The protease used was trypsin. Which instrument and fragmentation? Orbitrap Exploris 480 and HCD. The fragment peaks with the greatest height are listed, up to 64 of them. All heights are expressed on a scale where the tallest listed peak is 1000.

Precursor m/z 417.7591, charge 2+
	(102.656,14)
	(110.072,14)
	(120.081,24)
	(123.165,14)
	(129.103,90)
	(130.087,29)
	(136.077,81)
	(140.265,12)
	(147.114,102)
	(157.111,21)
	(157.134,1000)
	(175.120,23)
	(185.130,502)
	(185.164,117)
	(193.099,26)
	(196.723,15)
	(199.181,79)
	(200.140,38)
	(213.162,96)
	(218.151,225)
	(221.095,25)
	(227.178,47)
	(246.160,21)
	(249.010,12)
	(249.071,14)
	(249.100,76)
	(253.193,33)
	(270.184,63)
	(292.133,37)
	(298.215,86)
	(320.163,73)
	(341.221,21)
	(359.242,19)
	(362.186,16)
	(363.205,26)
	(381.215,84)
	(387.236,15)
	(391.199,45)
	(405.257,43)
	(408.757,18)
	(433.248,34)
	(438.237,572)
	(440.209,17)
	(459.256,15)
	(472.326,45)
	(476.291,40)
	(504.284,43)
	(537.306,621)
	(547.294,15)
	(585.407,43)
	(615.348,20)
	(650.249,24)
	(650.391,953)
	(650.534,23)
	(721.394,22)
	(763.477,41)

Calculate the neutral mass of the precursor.
833.504 Da [(m/z − 1.00728) × 2].

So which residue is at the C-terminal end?
Lysine, i.e. K.

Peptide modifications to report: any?
None to report.

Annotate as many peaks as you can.
y1 +K 147.114; y2 +A 218.151; y3 +Y 381.215; y4 +G 438.237; y5 +V 537.306; y6 +L 650.391; y7 +L 763.477; b2 +AL 185.130; b3 +L 298.215; y1-H2O 129.103; y1-NH3 130.087; y2-H2O 200.140; y3-H2O 363.205; a2 157.134; prec-H2O^2 408.757; int LV-CO 185.164; int GY-CO 193.099; int LL-CO 199.181; int LV 213.162; int GY 221.095; int LL 227.178; int LVG 270.184; int GYA 292.133; int VGY 320.163; int VGYA 391.199; int LVGY 433.248; immonium Y 136.077

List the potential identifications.
ALLVGYAK (prob. 99%)

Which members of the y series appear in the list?
y1, y2, y3, y4, y5, y6 and y7.

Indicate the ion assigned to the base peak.
m/z: 157.134 | Ion: a2 | Description: the first 2 residues (AL), charge 1+, minus CO

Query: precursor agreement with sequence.
The expected m/z is 417.7578, making the error +3.1 ppm.